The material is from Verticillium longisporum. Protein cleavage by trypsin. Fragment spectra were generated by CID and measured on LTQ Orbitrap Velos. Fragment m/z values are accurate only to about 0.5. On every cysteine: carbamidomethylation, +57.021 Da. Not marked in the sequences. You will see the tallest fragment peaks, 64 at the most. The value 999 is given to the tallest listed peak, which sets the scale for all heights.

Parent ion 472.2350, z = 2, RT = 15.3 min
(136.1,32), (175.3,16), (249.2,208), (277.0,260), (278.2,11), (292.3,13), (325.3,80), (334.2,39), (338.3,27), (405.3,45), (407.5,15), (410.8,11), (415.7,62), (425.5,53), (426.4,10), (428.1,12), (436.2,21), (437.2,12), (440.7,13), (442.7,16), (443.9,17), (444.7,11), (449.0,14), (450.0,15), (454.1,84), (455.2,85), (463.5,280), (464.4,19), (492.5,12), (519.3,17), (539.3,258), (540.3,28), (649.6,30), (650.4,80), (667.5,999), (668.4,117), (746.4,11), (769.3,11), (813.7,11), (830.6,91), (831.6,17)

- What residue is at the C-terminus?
  R, that is, arginine.

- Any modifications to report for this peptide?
  No, none.

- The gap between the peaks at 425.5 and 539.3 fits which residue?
  The match is asparagine (N): gap 113.8, residue mass 114.0.

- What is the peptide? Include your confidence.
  {"IYQNSYR": "very strong, 99%"}

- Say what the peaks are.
  immonium Y 136.1
a2 249.2
b2 277.0
y5-H2O 2+ 325.3
y5 2+ 334.2
y2 338.3
b3 405.3
y6 2+ 415.7
y3 425.5
y3 isotope 426.4
prec-H2O 2+ 463.5
y4 539.3
y4 isotope 540.3
y5-H2O 649.6
y5-NH3 650.4
y5 667.5
y5 isotope 668.4
y6 830.6
y6 isotope 831.6

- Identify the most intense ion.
  m/z 667.5 represents y5, namely the last 5 residues (QNSYR), charge 1+.

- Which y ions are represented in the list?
  y2, y3, y4, y5 and y6.

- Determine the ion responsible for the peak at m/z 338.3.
  m/z 338.3 = y2; the last 2 residues (YR), charge 1+.

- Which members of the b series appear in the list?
  b2 and b3.